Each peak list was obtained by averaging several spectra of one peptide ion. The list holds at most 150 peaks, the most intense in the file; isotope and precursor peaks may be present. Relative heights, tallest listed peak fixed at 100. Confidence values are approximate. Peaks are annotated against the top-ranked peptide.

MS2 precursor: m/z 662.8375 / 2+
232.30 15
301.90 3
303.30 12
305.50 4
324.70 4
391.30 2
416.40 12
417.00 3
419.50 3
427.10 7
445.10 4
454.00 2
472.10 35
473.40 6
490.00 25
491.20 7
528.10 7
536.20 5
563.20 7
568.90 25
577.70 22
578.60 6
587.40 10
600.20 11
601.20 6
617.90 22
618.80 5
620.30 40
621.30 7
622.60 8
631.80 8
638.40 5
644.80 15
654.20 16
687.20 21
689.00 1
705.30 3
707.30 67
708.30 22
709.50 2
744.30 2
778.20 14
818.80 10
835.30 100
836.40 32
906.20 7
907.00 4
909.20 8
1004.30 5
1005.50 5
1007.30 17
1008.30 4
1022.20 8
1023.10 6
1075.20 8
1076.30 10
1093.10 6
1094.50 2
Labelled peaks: y2 at 232.30, y3 at 303.30, y4 at 416.40, y5 at 563.20, y6 at 620.30, y7 at 707.30, y8 at 778.20, y9 at 835.30, y10 at 906.20, y11 at 1007.30, y12++ at 577.70, b5 at 490.00, b8 at 705.30, b10 at 909.20, b11 at 1022.20, b5-H2O at 472.10, b7-H2O at 600.20, b8-H2O at 687.20, b9-H2O at 744.30, b11-H2O at 1004.30, y6 iso1 at 621.30, y7 iso1 at 708.30, y9 iso1 at 836.40, y11 iso1 at 1008.30, b11 iso1 at 1023.10
Best hit: VAM[Oxidation]TAGASGFLAGR
Estimated probability: 99%
Share of listed intensity explained: 68% | Protein: Sulfofructosephosphate aldolase (yihT, P32141) | Species: Escherichia coli | Order not fixed by the main ion series: V1-A2, G13-R14

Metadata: Taxon: Escherichia coli. For these spectra the fragmentation method was CID. Expect fragment mass errors of up to 0.5 m/z.